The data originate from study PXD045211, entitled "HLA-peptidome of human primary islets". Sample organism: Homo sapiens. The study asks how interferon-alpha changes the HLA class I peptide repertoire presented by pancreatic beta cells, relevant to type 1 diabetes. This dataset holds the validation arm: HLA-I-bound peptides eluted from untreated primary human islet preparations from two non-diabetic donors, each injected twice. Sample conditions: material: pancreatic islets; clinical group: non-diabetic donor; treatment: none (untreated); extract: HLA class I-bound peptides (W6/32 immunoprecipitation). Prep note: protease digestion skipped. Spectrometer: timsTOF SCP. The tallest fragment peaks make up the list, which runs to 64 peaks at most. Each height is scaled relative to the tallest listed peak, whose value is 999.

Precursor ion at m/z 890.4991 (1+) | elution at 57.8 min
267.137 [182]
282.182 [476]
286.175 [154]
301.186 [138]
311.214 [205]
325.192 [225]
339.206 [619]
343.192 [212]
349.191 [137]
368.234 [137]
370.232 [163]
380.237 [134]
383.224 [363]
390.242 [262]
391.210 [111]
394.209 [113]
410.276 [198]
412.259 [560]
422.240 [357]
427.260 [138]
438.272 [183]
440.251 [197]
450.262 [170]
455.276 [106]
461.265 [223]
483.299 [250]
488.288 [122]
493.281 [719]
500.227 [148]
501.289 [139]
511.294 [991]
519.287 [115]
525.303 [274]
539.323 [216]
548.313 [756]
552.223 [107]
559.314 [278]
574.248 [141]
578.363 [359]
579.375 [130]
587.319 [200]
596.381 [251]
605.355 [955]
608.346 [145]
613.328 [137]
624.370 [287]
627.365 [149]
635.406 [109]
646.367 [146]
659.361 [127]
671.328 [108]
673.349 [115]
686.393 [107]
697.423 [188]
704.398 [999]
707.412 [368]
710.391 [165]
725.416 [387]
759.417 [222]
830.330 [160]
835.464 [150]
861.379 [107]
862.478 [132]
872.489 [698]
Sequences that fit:
1. SVVGPALTF [99%]
Precursor error: +1.0 ppm
Share of listed intensity explained: 56%
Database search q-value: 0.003
Protein match: Receptor-type tyrosine-protein phosphatase-like N (PTPRN, Q16849)
Protein positions: 508-516
Organism: Homo sapiens
Neutral mass: 889.492 Da
Residues whose order the peaks leave open: S1-V2
Fragment matches: [(267.14, "y2"), (548.31, "y5"), (704.40, "y7"), (286.18, "b3"), (343.19, "b4"), (440.25, "b5"), (511.29, "b6"), (624.37, "b7"), (725.42, "b8"), (587.32, "y6-H2O"), (686.39, "y7-H2O"), (325.19, "b4-H2O"), (422.24, "b5-H2O"), (493.28, "b6-H2O"), (707.41, "b8-H2O"), (412.26, "a5"), (483.30, "a6"), (596.38, "a7"), (697.42, "a8"), (872.49, "prec-H2O"), (282.18, "PAL internal"), (339.21, "GPAL internal"), (383.22, "PALT internal")]